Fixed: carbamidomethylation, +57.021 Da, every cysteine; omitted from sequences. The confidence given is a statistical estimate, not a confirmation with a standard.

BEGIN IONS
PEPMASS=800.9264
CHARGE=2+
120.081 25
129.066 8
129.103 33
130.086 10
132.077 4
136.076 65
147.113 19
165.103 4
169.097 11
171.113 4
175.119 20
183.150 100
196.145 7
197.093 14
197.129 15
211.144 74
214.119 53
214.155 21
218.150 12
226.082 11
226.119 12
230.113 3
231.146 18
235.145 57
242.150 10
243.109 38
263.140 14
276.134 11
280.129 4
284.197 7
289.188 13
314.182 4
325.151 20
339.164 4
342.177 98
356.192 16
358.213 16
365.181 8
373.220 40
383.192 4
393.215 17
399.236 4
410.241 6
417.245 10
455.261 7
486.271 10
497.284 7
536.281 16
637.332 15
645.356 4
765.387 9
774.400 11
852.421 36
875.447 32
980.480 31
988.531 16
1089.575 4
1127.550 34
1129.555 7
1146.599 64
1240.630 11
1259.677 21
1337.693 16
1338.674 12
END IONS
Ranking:
#1 VNQIGTLTES(fo)IQAAK	85%
PTMs: formylation on S10
Calculated monoisotopic mass: 1599.8468 Da
Mass error: -5.3 ppm
Intensity explained: 37%
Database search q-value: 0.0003
Protein: Enolase (SMACR_00379, A0A8S8ZQ61)
Position in protein: 348-362
Neutral mass: 1599.838 Da
Order not shown by the fragments: V1-N2, S10-I11
Peak labels:
147.113  y1
218.150  y2
289.188  y3
417.245  y4
645.356  y6
774.400  y7
875.447  y8
988.531  y9
1089.575  y10
1146.599  y11
1259.677  y12
214.119  b2
342.177  b3
455.261  b4
129.103  y1-H2O
130.086  y1-NH3
399.236  y4-H2O
536.281  y10-H2O++
197.093  b2-NH3
325.151  b3-NH3
314.182  a3
356.192  NQI internal

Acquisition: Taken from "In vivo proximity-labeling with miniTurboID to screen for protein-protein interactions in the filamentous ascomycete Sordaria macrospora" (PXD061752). The sample comes from Sordaria macrospora. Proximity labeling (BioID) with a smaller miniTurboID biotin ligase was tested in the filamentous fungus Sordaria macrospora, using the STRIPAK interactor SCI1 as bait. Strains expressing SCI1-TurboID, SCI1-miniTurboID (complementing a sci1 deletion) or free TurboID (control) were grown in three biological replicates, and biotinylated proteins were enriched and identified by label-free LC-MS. Conditions of this sample: material: mycelium, biotin affinity-enriched proteins; medium: Biomalt maize medium. Proteins were digested with trypsin. The spectra were recorded on Q Exactive HF. Fragments with a clear isotope pattern were recalculated as singly charged ions.